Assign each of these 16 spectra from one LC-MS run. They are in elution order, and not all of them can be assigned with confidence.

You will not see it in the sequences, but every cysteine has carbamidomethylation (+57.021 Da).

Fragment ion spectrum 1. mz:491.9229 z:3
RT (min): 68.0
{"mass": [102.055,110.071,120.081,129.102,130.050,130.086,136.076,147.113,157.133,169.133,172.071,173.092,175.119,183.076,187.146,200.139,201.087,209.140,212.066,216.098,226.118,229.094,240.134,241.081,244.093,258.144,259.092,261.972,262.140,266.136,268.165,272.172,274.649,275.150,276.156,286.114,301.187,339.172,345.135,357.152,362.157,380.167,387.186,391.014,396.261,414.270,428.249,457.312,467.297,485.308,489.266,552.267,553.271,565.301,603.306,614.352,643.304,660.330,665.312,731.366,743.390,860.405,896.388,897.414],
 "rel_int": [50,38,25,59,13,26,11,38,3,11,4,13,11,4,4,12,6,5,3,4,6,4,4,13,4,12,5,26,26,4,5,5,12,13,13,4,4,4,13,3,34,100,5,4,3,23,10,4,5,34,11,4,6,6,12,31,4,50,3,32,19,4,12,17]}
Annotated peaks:
- 147.113: y1
- 262.140: y2
- 489.266: y4
- 603.306: y5
- 660.330: y6
- 731.366: y7
- 860.405: y8
- 200.139: b2
- 301.187: b3
- 414.270: b4
- 485.308: b5
- 614.352: b6
- 743.390: b7
- 129.102: y1-H2O
- 130.086: y1-NH3
- 643.304: y6-NH3
- 396.261: b4-H2O
- 467.297: b5-H2O
- 457.312: a5
- 286.114: internal-GNN
- 357.152: internal-AGNN
- 102.055: immonium E
Proposed peptide: KATLAEEAGNNLDK
Certainty: fair
Precursor neutral mass: 1472.747 Da

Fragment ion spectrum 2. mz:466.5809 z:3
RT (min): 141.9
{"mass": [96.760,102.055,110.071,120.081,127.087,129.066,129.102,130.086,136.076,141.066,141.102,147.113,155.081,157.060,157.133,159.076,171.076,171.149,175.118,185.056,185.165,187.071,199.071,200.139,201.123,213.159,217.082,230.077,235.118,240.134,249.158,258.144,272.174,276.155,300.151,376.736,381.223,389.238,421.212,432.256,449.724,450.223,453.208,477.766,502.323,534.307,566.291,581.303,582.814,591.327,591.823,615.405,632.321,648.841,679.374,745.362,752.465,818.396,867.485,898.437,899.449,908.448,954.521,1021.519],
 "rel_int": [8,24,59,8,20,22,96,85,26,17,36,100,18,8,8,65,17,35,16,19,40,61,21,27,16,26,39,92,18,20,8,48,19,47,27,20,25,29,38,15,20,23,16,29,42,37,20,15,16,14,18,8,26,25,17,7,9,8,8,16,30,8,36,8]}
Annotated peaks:
- 147.113: y1
- 276.155: y2
- 389.238: y3
- 502.323: y4
- 615.405: y5
- 752.465: y6
- 376.736: y6++
- 867.485: y7
- 954.521: y8
- 477.766: y8++
- 534.307: y9++
- 591.327: y10++
- 648.841: y11++
- 217.082: b2
- 129.102: y1-H2O
- 130.086: y1-NH3
- 258.144: y2-H2O
- 582.814: y10-NH3++
- 199.071: b2-H2O
- 453.208: internal-LSDH
- 102.055: immonium E
- 110.071: immonium H
Proposed peptide: TN[Deamidated]NLSDHIIIEK
Certainty: firm
Molecular formula: C60H100N16O22
Mass error: +0.8 ppm
Precursor neutral mass: 1396.721 Da

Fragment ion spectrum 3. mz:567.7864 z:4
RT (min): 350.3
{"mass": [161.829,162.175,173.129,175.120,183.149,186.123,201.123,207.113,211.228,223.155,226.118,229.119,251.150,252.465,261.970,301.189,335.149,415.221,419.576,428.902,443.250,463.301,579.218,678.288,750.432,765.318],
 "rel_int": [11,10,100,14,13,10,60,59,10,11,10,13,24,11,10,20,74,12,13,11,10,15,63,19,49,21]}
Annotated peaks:
- 175.120: y1
- 335.149: y2
- 579.218: y4
- 678.288: y5
- 765.318: y6
- 251.150: b2
- 463.301: b4
- 415.221: b8++
- 428.902: b12+++
- 223.155: a2
Proposed peptide: HLVIHGDGVKDIAFSVEDCR via the M+1 peak
Certainty: good
Molecular formula: C98H155N29O31S
Precursor neutral mass: 2267.116 Da (M+1 peak)

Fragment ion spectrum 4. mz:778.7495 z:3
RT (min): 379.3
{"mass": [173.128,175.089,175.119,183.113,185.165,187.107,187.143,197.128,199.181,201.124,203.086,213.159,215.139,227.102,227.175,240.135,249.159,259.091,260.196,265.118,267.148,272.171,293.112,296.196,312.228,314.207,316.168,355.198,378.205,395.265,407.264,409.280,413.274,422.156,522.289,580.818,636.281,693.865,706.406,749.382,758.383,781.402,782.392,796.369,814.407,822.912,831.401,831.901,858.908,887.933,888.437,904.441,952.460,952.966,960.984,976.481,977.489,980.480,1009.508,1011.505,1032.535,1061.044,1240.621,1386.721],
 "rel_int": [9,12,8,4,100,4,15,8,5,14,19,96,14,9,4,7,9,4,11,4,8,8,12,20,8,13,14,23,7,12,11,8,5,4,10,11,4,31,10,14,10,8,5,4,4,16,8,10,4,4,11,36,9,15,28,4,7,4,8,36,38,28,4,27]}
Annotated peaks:
- 260.196: y2
- 407.264: y3
- 522.289: y4
- 706.406: y6
- 1032.535: y9
- 580.818: y10++
- 1386.721: y12
- 693.865: y12++
- 758.383: y13++
- 822.912: y14++
- 904.441: y15++
- 960.984: y16++
- 1011.505: y17++
- 1061.044: y18++
- 213.159: b2
- 312.228: b3
- 413.274: b4
- 814.407: b14++
- 749.382: y13-H2O++
- 952.460: y16-NH3++
- 395.265: b4-H2O
- 185.165: a2
- 173.128: internal-VT-CO
- 183.113: internal-VT-H2O
- 187.143: internal-TL-CO
- 197.128: internal-TL-H2O
- 201.124: internal-VT
- 215.139: internal-TL
- 227.102: internal-EP
- 259.091: internal-EE
- 265.118: internal-YE-CO
- 293.112: internal-YE
- 296.196: internal-LVT-H2O
- 314.207: internal-LVT
- 355.198: internal-PEK
- 422.156: internal-YEE
- 952.966: y16-NH3++ isotope
Proposed peptide: VLVTLYEEPEKPNDALDFLK via the M+1 peak
Certainty: firm
Molecular formula: C108H169N23O34
Precursor neutral mass: 2333.227 Da (M+1 peak)

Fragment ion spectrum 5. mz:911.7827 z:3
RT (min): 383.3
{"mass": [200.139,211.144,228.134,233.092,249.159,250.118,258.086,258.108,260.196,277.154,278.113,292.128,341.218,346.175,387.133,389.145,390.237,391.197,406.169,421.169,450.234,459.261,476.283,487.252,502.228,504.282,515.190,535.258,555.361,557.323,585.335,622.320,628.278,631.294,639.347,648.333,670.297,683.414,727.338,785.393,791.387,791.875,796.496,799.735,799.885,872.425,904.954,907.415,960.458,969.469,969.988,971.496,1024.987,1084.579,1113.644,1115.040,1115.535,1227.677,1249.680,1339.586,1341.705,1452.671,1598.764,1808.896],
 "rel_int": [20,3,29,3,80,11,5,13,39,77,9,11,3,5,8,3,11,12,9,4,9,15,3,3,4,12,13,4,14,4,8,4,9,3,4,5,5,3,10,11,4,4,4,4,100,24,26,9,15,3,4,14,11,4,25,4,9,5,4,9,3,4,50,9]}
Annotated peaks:
- 260.196: y2
- 535.258: y4
- 648.333: y5
- 785.393: y6
- 872.425: y7
- 971.496: y8
- 1084.579: y9
- 1598.764: y13
- 799.885: y13++
- 1808.896: y15
- 904.954: y15++
- 969.469: y16++
- 1115.040: y18++
- 277.154: b2
- 390.237: b3
- 504.282: b4
- 1024.987: y17-NH3++
- 487.252: b4-NH3
- 907.415: b7-NH3
- 249.159: a2
- 476.283: a4
- 200.139: internal-LN-CO
- 211.144: internal-PI
- 228.134: internal-LN
- 250.118: internal-NY-CO
- 258.108: internal-QE
- 278.113: internal-NY
- 292.128: internal-YQ
- 341.218: internal-LLN
- 387.133: internal-PCE
- 389.145: internal-LCD
- 391.197: internal-LNY
- 406.169: internal-NYQ
- 421.169: internal-YQE
- 502.228: internal-LCDI
- 515.190: internal-PCEQ
- 628.278: internal-PCEQL
- 727.338: internal-PCEQLV
- 1115.535: y18++ isotope
Proposed peptide: YLLNYQEPIPCEQLVSHLCDIK via the M+1 peak
Certainty: fair
Could also be: YLLNYQ[Deamidated]EPIPCEQLVSHLCDIK, speculative
Precursor neutral mass: 2732.326 Da (M+1 peak)

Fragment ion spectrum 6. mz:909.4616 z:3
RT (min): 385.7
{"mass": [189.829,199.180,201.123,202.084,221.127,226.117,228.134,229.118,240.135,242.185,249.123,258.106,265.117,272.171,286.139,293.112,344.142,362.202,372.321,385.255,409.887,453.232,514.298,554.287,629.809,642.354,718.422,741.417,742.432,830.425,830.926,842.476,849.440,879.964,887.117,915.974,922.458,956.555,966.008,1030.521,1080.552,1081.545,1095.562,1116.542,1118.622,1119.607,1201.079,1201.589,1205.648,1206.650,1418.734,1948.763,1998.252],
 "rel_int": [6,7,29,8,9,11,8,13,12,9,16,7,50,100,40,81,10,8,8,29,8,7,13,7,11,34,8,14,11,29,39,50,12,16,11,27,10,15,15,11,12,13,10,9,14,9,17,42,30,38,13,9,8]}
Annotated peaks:
- 272.171: y2
- 385.255: y3
- 514.298: y4
- 642.354: y5
- 741.417: y6
- 842.476: y7
- 1118.622: y9
- 1205.648: y10
- 201.123: b2
- 1080.552: y21-NH3++
- 1206.650: y10 isotope
Proposed peptide: SITCSVSN[Deamidated]LAATASGVSYLTVQELPR via the M+1 peak
Certainty: good
Molecular formula: C116H193N31O42S
Precursor neutral mass: 2725.363 Da (M+1 peak)

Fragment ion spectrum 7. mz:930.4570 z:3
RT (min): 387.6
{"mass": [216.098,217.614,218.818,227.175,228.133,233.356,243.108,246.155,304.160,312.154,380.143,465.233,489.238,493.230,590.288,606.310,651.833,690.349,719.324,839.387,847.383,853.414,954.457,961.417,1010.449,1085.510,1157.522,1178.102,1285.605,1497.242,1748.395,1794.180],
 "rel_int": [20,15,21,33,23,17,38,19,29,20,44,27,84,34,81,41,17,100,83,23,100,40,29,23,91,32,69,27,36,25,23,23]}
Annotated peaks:
- 304.160: y2
- 489.238: y4
- 590.288: y5
- 719.324: y6
- 847.383: y7
- 1010.449: y8
- 1157.522: y9
- 380.143: b3
- 493.230: b4
- 606.310: b5
- 465.233: a4
- 216.098: internal-NT
- 227.175: internal-LL
- 228.133: internal-LN
- 243.108: internal-NQ
Proposed peptide: YTDLLLENVNTLNQFYQETGQER via the M+1 peak
Certainty: good
Molecular formula: C122H186N32O43
Precursor neutral mass: 2788.349 Da (M+1 peak)

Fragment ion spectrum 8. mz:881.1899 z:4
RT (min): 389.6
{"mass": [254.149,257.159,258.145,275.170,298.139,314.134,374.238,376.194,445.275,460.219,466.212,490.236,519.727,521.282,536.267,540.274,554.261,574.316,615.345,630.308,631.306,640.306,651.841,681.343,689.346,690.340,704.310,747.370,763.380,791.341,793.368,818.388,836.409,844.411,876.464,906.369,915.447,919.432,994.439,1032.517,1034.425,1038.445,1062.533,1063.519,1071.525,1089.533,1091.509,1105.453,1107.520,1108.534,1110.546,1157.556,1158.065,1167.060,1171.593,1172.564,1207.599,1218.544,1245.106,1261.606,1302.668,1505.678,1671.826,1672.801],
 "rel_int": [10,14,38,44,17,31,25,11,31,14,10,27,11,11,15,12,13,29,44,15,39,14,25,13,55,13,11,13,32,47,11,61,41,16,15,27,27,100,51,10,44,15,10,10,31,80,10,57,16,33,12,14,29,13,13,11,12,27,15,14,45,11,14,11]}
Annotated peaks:
- 275.170: y2
- 374.238: y3
- 445.275: y4
- 574.316: y5
- 689.346: y6
- 818.388: y7
- 919.432: y8
- 460.219: y8++
- 1032.517: y9
- 1089.533: y10
- 1671.826: y16
- 836.409: y16++
- 1071.525: y20++
- 1171.593: y22++
- 258.145: b5++
- 630.308: b6
- 793.368: b7
- 994.439: b9
- 1107.520: b10
- 554.261: b10++
- 640.306: b12++
- 257.159: y2-H2O
- 536.267: y10-H2O++
- 1062.533: y20-H2O++
- 1261.606: b12-H2O
- 631.306: b12-H2O++
- 681.343: b13-NH3++
- 1157.556: b22-H2O++
- 1158.065: b22-NH3++
- 1207.599: b23-NH3++
Proposed peptide: ADSKLDYSNIATVVFSHPPMGTVGLTEDEAVQK via the M+2 peak
Certainty: firm
Molecular formula: C154H243N39O53S
Precursor neutral mass: 3520.730 Da (M+2 peak)

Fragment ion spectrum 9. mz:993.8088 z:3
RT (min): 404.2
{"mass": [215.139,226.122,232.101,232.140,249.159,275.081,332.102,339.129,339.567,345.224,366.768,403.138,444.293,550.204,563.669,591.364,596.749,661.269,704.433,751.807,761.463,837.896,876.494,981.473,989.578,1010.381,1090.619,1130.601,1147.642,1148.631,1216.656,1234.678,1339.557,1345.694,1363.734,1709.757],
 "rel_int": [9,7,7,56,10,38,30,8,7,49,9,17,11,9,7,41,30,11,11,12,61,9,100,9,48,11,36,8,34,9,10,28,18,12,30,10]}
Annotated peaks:
- 232.140: y2
- 345.224: y3
- 444.293: y4
- 591.364: y5
- 704.433: y6
- 761.463: y7
- 876.494: y8
- 989.578: y9
- 1090.619: y10
- 1147.642: y11
- 1234.678: y12
- 1363.734: y13
- 275.081: b2
- 332.102: b3
- 403.138: b4
- 550.204: b5
- 1010.381: b9
- 1339.557: b12
- 1130.601: y11-NH3
- 1216.656: y12-H2O
- 1345.694: y13-H2O
- 215.139: internal-TL
Proposed peptide: NCGAFTTEEVTEYIESGTLN[Deamidated]GIFVLGR via the M+1 peak
Certainty: good
Molecular formula: C130H200N32O46S
Precursor neutral mass: 2978.405 Da (M+1 peak)

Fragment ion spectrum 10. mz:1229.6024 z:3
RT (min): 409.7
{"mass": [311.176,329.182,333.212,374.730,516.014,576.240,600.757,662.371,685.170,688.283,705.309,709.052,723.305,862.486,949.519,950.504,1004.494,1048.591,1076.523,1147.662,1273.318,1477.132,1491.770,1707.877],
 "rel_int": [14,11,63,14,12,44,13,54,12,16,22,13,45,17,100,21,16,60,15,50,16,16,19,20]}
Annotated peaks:
- 333.212: y3
- 662.371: y6
- 862.486: y8
- 949.519: y9
- 1048.591: y10
- 1147.662: y11
- 1491.770: y14
- 1707.877: y16
- 576.240: b5
- 723.305: b6
- 1004.494: b9
- 705.309: b6-H2O
- 329.182: internal-SQL
Proposed peptide: SCSQLFPLAAVFQDNQTASETNEVVSSLSELSVK via the M+1 peak
Certainty: good
Molecular formula: C158H253N41O58S
Precursor neutral mass: 3685.785 Da (M+1 peak)

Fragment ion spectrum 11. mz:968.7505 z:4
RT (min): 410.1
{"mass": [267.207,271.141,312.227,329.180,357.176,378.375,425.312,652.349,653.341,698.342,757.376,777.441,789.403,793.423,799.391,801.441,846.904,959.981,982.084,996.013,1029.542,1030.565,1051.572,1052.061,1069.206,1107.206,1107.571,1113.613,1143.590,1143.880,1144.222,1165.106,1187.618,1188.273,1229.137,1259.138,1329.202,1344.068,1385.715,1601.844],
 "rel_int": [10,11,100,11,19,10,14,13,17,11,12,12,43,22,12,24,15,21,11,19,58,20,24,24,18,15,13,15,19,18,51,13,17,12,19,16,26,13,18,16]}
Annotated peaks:
- 789.403: y7
- 1030.565: y9
- 1601.844: y14
- 801.441: y14++
- 1229.137: y21++
- 1329.202: y23++
- 312.227: b3
- 425.312: b4
- 329.180: internal-QSL
- 357.176: internal-LQD
Proposed peptide: VLVLQDECEQSLENIEELKSEIELLKGEVEDLK via the M+1 peak
Certainty: tentative
Precursor neutral mass: 3870.973 Da (M+1 peak)

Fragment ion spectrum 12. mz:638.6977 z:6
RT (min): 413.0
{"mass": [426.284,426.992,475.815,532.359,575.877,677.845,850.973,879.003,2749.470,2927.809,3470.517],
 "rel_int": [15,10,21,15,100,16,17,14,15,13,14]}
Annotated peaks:
- 426.284: y7++
- 475.815: y8++
- 532.359: y9++
- 575.877: y10++
Proposed peptide: VNTLSLENVTHEEAVAILKETADVVSLVVVKPRPR via the M+1 peak
Certainty: tentative
Precursor neutral mass: 3826.143 Da (M+1 peak)

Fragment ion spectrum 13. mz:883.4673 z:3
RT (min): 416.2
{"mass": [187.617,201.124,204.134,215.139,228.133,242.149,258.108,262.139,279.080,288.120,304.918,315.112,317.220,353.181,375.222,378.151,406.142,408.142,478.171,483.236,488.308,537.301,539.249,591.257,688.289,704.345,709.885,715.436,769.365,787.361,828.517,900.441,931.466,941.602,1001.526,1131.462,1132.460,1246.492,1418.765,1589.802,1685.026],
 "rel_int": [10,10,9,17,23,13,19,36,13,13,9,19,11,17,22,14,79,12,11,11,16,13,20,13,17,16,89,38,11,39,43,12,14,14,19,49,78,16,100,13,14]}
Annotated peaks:
- 262.139: y2
- 375.222: y3
- 488.308: y4
- 715.436: y6
- 828.517: y7
- 941.602: y8
- 1418.765: y12
- 709.885: y12++
- 688.289: b6
- 787.361: b7
- 900.441: b8
- 353.181: b3-H2O
- 539.249: b5-H2O
- 215.139: a2
- 201.124: internal-TV
- 228.133: internal-IN
- 242.149: internal-LQ
- 258.108: internal-QE
- 315.112: internal-PGC
- 478.171: internal-PGCY
- 591.257: internal-PGCYL
- 704.345: internal-PGCYLI
Proposed peptide: ELQEGMVITVEPGCYLINILLDK via the M+1 peak
Certainty: good
Molecular formula: C118H195N27O37S2
Precursor neutral mass: 2647.380 Da (M+1 peak)

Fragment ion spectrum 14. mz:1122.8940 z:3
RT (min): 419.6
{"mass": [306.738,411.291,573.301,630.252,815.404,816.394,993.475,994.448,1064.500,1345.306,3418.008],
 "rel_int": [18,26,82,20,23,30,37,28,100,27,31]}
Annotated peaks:
- 573.301: y5
- 993.475: y8
- 1064.500: y9
Proposed peptide: LLTALNECTEWGQIFILDAIAEYQPVSDR via the M+1 peak
Certainty: tentative
Precursor neutral mass: 3365.660 Da (M+1 peak)

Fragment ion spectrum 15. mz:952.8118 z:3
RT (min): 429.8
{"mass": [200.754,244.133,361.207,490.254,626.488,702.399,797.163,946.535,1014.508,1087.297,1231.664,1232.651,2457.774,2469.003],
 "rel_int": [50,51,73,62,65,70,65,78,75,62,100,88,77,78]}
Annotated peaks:
- 361.207: y3
- 490.254: y4
- 702.399: y6
- 946.535: y8
- 1231.664: y11
Proposed peptide: SGYPADFIVDTSEAGLGDLMIIVEDVK via the M+2 peak
Certainty: tentative
Precursor neutral mass: 2855.414 Da (M+2 peak)

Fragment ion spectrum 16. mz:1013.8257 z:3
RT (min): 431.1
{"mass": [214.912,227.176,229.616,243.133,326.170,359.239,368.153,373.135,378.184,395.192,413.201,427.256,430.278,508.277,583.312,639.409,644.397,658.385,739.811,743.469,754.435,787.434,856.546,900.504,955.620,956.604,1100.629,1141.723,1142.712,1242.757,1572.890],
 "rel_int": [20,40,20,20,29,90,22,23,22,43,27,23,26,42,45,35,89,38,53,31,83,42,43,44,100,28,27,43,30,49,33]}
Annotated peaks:
- 359.239: y3
- 430.278: y4
- 658.385: y6
- 787.434: y7
- 900.504: y8
- 1100.629: y10
Proposed peptide: ASEVCGSVEM[Oxidation]DTTLEVVDSLIEDLAAIR via the M+1 peak
Certainty: tentative
Precursor neutral mass: 3038.455 Da (M+1 peak)

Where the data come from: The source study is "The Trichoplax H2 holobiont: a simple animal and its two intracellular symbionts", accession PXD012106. This sample is of Trichoplax sp. H2 origin. Experimental condition: material: whole animals. Enzymatic digestion was performed using trypsin. MS instrument: Q Exactive | fragmentation: HCD.